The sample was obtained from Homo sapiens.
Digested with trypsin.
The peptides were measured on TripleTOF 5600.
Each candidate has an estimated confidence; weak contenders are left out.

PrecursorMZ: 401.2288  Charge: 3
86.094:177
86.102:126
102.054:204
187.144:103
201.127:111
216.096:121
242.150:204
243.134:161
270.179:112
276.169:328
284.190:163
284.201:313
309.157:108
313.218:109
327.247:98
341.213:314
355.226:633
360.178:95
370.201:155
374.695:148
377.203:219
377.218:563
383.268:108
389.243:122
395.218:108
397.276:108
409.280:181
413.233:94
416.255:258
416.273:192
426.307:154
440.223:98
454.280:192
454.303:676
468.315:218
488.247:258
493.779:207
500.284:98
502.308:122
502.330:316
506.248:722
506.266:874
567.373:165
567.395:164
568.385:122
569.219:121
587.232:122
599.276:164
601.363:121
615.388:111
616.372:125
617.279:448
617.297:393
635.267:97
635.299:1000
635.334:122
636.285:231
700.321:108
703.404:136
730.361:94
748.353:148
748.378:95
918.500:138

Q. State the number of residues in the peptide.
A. Residue count: 11.

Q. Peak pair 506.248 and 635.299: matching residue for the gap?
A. The two peaks differ by 129.051; this matches glutamate (E), residue mass 129.043.

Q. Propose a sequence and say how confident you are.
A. {"IAVAVLEETTR": "almost certain, 99%"}

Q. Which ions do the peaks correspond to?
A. imm(L/I) 86.094 | imm(E) 102.054 | int. AVA 242.150 | y_2 276.169 | b_3 284.201 | y_6^2+ 374.695 | y_3 377.218 | int. VAVL 383.268 | a_5 426.307 | b_5 454.303 | y_4-H2O 488.247 | y_9-H2O^2+ 500.284 | y_4 506.248 | b_6 567.395 | y_5-H2O 617.297 | y_5 635.299 | y_6-H2O 730.361 | y_6 748.378 | y_8 918.500